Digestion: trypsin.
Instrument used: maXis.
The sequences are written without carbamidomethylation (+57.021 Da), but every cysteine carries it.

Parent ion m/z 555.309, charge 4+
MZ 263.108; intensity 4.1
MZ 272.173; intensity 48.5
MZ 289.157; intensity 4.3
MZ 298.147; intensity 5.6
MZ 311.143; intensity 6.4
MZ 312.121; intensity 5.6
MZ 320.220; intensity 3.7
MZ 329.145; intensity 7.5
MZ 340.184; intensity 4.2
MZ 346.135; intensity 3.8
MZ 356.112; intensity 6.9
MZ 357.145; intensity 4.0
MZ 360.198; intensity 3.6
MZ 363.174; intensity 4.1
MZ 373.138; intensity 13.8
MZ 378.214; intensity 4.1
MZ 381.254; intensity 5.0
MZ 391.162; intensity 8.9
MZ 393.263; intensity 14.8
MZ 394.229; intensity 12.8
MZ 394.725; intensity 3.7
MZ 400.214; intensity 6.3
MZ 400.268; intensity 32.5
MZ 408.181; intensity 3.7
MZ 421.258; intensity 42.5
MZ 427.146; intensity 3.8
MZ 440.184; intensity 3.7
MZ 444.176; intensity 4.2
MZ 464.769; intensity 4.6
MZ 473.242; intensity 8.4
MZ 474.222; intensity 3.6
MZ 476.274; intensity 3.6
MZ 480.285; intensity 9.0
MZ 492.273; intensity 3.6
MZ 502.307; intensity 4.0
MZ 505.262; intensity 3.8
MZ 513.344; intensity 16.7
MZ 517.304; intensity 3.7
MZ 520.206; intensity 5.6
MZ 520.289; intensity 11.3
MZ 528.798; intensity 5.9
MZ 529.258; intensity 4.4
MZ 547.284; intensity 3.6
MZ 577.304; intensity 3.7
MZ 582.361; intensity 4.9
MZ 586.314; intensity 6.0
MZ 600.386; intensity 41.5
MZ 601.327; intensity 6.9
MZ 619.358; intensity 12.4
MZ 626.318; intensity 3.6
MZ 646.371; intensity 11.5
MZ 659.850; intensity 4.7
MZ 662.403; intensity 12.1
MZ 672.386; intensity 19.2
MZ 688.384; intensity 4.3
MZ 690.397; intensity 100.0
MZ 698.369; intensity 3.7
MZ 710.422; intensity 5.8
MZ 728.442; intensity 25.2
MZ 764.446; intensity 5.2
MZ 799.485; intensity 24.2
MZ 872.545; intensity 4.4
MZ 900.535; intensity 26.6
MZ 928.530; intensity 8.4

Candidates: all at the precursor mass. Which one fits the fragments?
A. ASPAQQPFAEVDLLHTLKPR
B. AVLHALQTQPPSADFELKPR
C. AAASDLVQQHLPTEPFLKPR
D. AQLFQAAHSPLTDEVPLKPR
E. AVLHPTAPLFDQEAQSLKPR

Answer E: AVLHPTAPLFDQEAQSLKPR.

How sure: high
Ions assigned: 272.173 = y2, 400.268 = y3, 600.386 = y5, 728.442 = y6, 799.485 = y7, 928.530 = y8, 464.769 = y8 2+, 528.798 = y9 2+, 586.314 = y10 2+, 659.850 = y11 2+, 421.258 = b4, 619.358 = b6, 690.397 = b7, 394.229 = b8 2+, 900.535 = b9, 520.289 = y9-NH3 2+, 577.304 = y10-H2O 2+, 672.386 = b7-H2O, 393.263 = a4, 662.403 = a7, 872.545 = a9, 329.145 = internal-QEA, 373.138 = internal-DQE, 391.162 = internal-FDQ, 444.176 = internal-DQEA, 473.242 = internal-PLFD, 480.285 = internal-PTAPL, 520.206 = internal-FDQE